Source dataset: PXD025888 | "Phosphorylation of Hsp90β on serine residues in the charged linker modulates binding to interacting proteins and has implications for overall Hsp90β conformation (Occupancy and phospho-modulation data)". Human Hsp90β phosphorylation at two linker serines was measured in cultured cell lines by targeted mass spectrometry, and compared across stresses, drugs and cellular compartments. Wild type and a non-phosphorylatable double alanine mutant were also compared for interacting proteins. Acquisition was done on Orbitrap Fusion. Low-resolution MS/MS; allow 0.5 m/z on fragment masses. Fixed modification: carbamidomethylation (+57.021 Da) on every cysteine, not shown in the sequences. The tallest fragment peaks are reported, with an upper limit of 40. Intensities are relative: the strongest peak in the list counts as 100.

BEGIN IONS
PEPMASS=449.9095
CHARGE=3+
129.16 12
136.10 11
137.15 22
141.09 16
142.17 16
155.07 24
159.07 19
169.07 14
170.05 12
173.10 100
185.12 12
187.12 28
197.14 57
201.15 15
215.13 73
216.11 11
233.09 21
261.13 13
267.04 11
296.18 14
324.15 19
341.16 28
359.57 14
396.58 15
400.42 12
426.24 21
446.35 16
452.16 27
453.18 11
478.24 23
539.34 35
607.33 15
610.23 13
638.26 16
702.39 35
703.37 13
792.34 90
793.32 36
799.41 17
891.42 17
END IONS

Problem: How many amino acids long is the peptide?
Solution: Residue count: 11.

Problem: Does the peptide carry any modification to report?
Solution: Yes, the following: a heavy SILAC label on K11.

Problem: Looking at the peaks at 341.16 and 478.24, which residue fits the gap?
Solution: The residue matching the gap of 137.08 is histidine (H), residue mass 137.06.

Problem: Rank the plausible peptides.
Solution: ELLTVGQEHWK[Label:13C(6)15N(2)] (confidence 99%)

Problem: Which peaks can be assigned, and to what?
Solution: y6 792.34 | a2 215.13 | y6 iso1 793.32 | y2 341.16 | y1 155.07 | y3 478.24 | y1-H2O 137.15 | Imm-W 159.07 | y2-NH3 324.15 | y7 891.42 | y7++ 446.35 | y6++ 396.58 | y4 607.33 | y10++ 610.23

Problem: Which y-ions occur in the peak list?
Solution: y1, y2, y3, y4, y6, y7 and y10.

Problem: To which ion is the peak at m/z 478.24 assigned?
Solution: Peak m/z 478.24 -> y3: the last 3 residues (HWK), charge 1+.

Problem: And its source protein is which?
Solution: Sorting nexin-9 (SNX9, Q9Y5X1), residues 415 to 425.